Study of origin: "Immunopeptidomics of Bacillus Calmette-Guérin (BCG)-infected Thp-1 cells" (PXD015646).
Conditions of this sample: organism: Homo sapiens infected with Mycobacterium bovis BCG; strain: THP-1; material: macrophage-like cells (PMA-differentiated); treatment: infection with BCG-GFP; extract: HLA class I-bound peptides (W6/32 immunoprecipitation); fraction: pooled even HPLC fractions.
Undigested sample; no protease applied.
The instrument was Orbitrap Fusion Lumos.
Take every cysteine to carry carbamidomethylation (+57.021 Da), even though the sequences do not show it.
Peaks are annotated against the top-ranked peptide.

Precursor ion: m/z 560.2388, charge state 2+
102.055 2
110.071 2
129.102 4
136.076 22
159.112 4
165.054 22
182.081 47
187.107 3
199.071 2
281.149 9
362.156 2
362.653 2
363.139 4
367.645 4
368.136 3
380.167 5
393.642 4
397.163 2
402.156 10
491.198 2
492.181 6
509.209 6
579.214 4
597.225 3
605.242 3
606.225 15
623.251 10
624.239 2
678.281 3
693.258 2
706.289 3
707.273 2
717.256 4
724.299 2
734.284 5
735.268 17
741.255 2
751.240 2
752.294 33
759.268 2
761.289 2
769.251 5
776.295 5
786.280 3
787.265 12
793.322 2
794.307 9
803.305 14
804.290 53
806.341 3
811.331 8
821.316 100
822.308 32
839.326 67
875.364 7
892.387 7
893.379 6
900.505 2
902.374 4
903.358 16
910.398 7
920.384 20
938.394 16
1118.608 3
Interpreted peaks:
y1	182.081
y2	281.149
b3	380.167
b4	509.209
b5	623.251
b6	752.294
b7	839.326
b8	938.394
b3-H2O	362.156
b3-NH3	363.139
b4-H2O	491.198
b4-NH3	492.181
b5-H2O	605.242
b5-NH3	606.225
b6-H2O	734.284
b6-NH3	735.268
b6-H2O++	367.645
b6-NH3++	368.136
b7-H2O	821.316
b8-H2O	920.384
a6	724.299
a7	811.331
a8	910.398
SV-CO internal	159.112
SV internal	187.107
immonium E	102.055
immonium H	110.071
immonium Y	136.076
Peptide: QNHENESVY - very strong
Precursor error: +0.2 ppm
Intensity explained: 62%
Measured neutral mass: 1118.463 Da